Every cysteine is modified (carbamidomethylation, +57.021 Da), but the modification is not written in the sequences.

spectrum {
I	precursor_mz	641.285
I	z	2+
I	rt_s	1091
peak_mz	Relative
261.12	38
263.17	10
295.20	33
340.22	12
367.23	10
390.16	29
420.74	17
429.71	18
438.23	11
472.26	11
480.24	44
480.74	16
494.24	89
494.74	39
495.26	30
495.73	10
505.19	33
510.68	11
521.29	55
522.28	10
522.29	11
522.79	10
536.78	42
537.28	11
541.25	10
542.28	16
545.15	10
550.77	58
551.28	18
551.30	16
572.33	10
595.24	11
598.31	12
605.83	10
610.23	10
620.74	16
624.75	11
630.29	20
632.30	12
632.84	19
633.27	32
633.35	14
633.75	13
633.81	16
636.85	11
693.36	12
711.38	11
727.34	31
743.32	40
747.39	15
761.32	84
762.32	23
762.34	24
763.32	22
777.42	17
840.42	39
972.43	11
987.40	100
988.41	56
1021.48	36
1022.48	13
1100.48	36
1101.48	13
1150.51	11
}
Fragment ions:
- 987.40: b8
- 494.24: b8²⁺
- 761.32: b6
- 550.77: b9²⁺
- 988.41: b8 isotope
- 521.29: y4
- 743.32: b6-H2O
- 840.42: b7-H2O
- 261.12: b2
- 1021.48: y8
- 1100.48: b9
- 295.20: y2
- 505.19: b4
- 633.27: b5
- 390.16: b3
- 762.32: b6 isotope
- 777.42: y6
- 1022.48: y8 isotope
- 1101.48: b9 isotope
- 1150.51: y9
- 522.28: y4 isotope
Suggested sequence: MEEDKQPEIY (99%)
Modified residues: none
Formula: C55H84N12O21S
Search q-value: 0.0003
Organism: Homo sapiens
Measured neutral mass: 1280.555 Da
Specificity: one end was not made by the enzyme
Order taken from the database: P7-E8

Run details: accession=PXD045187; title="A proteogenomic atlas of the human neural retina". Derived from Homo sapiens. Recorded for this sample: material: neural retina; clinical group: healthy (no visual impairment). Proteolysis was carried out with chymotrypsin. Which instrument? timsTOF Pro 2. Fragments were measured at unit resolution, so match them within 0.5 m/z.